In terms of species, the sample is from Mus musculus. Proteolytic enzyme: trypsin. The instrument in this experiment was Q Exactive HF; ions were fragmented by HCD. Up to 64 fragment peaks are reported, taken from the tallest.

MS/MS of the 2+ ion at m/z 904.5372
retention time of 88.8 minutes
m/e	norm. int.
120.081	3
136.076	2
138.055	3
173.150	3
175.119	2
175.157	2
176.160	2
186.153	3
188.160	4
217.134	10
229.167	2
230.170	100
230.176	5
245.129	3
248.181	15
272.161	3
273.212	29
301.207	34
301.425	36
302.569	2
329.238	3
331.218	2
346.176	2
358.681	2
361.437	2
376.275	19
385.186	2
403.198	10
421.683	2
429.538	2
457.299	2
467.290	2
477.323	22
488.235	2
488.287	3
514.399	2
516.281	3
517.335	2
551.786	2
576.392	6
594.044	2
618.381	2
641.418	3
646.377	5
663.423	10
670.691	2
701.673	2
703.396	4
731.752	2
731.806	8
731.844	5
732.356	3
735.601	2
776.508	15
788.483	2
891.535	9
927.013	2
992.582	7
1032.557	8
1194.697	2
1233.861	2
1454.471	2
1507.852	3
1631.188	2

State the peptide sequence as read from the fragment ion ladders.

Given a precursor m/z of 904.5372 and a charge of 2+, the neutral mass equals 1807.060 Da.

y ions read from the C-terminal end; the starting point is water plus a proton (19.018):
y1 376.275: +357.257 = K(+229.16)
y2 477.323: +101.048 = T
y3 576.392: +99.069 = V
y4 663.423: +87.031 = S
y5 776.508: +113.085 = L/I
y6 891.535: +115.027 = D
y7 992.582: +101.047 = T
y(n) 1507.852: +515.270 = a gap (residues unknown)
Step from the final y ion to the whole peptide (MH+): 300.22 = A with the terminal +229.16

b series from the N-terminal end, starting value H+ (1.007):
b1 301.207: +300.200 = A with the terminal +229.16
b(n) 646.377: +345.170 = a gap (residues unknown)
b(n) 703.396: +57.019 = G
b(n) 1032.557: +329.161 = a gap (residues unknown)

b 703.396 plus y 992.582 differs from the neutral mass plus two protons by 113.10 = L/I

These singly charged ions give only part of the sequence: [+229.1629]-A[345.170]GLTDLSVTK[+229.1629]. L stands for leucine or isoleucine, which have the same mass.

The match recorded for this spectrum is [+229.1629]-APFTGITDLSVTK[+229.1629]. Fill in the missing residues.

Gap 345.170 -> PFT (345.169)
Calculated mass 1807.050 Da; observed 1807.060 Da.

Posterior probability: 99%
Peak identities: y1 (376.28) | y2 (477.32) | y3 (576.39) | y4 (663.42) | y5 (776.51) | y6 (891.54) | y7 (992.58) | y12 (1507.85) | b1 (301.21) | b4 (646.38) | b5 (703.40) | b8 (1032.56) | a1 (273.21) | a3 (517.34) | a4 (618.38) | internal-TGI (272.16) | internal-PFT (346.18) | internal-PFTG (403.20) | internal-PFTGI (516.28) | imm. F (120.08) | tag ion (230.17)